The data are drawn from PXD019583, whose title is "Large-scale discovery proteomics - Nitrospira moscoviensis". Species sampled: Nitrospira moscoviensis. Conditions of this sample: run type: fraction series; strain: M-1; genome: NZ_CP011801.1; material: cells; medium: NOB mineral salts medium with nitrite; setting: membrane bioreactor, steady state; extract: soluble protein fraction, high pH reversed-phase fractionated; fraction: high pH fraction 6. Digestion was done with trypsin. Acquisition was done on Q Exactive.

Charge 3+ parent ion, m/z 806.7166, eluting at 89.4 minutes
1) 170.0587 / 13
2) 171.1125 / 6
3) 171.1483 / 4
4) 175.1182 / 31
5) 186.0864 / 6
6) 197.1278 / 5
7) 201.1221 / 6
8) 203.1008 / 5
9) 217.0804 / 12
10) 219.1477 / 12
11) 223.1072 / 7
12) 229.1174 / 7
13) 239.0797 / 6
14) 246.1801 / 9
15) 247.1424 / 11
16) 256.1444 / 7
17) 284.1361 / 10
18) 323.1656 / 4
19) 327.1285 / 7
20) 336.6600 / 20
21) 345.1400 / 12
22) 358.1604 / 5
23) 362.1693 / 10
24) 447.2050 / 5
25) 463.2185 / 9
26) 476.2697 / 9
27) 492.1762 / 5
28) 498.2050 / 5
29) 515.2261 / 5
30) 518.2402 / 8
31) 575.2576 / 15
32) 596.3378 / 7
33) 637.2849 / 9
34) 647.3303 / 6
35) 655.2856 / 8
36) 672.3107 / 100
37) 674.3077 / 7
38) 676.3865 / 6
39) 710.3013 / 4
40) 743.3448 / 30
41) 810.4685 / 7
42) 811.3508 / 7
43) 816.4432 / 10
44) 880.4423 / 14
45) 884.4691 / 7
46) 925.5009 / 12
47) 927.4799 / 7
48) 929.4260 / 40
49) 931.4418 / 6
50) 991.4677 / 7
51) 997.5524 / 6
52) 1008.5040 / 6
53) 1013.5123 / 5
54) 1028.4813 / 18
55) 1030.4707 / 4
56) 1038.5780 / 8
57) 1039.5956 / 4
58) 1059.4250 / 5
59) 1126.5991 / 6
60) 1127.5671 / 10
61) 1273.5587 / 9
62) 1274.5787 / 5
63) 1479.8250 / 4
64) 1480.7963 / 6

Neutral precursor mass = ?
2417.128 Da, found by subtracting 1.00728 from the m/z and multiplying the difference by 3.

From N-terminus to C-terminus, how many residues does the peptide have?
23 residues long.

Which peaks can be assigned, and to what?
m/z 175.1182: y1 +R
m/z 518.2402: y4 +PMD
m/z 575.2576: y5 +G
m/z 672.3107: y6 +P
m/z 336.6600: y6^2+
m/z 743.3448: y7 +A
m/z 929.4260: y8 +W
m/z 1028.4813: y9 +V
m/z 1127.5671: y10 +V
m/z 247.1424: b2 +VF
m/z 362.1693: b3 +D
m/z 463.2185: b4 +T
m/z 674.3077: b6 +PN
m/z 655.2856: y6-NH3
m/z 1059.4250: b11-H2O
m/z 1273.5587: b13-H2O
m/z 219.1477: a2
m/z 201.1221: int(SL)
m/z 217.0804: int(DT)
m/z 327.1285: int(PND)

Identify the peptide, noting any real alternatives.
VFDTPNDGGSSLTVVWAPGPMDR
Confidence: 99%

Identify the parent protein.
DUF6754 domain-containing protein (NITMOv2_3300, A0A0K2GFG0), residues 35 to 57.

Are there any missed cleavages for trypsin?
Count: 0.